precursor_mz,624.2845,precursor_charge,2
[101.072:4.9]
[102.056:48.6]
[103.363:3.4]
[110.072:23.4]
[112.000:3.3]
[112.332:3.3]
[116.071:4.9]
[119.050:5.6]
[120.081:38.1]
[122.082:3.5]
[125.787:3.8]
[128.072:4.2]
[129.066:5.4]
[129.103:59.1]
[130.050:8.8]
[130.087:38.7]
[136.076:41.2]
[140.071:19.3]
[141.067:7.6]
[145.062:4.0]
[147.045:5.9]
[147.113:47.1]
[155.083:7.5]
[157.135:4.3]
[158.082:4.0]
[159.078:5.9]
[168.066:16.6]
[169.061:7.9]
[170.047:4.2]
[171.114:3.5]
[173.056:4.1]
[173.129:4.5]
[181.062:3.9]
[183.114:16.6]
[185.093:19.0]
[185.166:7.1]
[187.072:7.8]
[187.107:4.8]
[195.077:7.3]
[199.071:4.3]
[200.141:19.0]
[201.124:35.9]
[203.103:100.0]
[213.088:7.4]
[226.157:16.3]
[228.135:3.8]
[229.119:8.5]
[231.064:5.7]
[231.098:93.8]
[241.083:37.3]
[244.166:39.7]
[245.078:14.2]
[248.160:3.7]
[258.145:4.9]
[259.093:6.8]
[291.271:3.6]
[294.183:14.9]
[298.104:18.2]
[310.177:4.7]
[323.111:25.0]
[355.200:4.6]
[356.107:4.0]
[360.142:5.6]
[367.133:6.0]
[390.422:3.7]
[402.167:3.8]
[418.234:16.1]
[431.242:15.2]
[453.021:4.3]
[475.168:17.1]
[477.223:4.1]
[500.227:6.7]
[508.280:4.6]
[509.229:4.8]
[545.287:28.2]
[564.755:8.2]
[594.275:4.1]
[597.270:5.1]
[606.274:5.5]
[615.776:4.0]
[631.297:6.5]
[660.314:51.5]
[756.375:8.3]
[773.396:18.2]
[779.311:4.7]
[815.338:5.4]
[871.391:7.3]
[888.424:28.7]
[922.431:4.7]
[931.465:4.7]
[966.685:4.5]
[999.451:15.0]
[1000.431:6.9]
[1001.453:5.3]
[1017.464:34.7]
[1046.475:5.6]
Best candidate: TEEDLN(+0.98)NHFK, highly likely or TEEDLNN(+0.98)HFK, less likely
Positional isomers that this scan does not fully resolve.
PTMs: deamidation on N6
Chemical formula: C53H78N14O21
Precursor error: +6.3 ppm
Matched intensity: 62%
Bond coverage: 8 of 9
From protein: 3-hydroxyisobutyryl-CoA hydrolase, mitochondrial (HIBCH, Q6NVY1)
Location: 368-377
Protein's organism: Homo sapiens
Order not fixed by the main ion series: T1-E2
Marked peaks under the best match: 147.113: y1, 294.183: y2, 431.242: y3, 545.287: y4, 660.314: y5, 773.396: y6, 888.424: y7, 1017.464: y8, 231.098: b2, 360.142: b3, 475.168: b4, 129.103: y1-H2O, 130.087: y1-NH3, 756.375: y6-NH3, 871.391: y7-NH3, 999.451: y8-H2O, 1000.431: y8-NH3, 500.227: y8-H2O++, 564.755: y9-H2O++, 213.088: b2-H2O, 203.103: a2, 615.776: precursor-NH3++, 201.124: internal DL-CO, 229.119: internal DL, 241.083: internal EE-H2O, 245.078: internal ED, 259.093: internal EE, 102.056: Imm-E, 110.072: Imm-H, 120.081: Imm-F

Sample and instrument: Derived from Homo sapiens. Conditions of this sample: method: Q Exactive, LC-MS/MS. These are HCD spectra.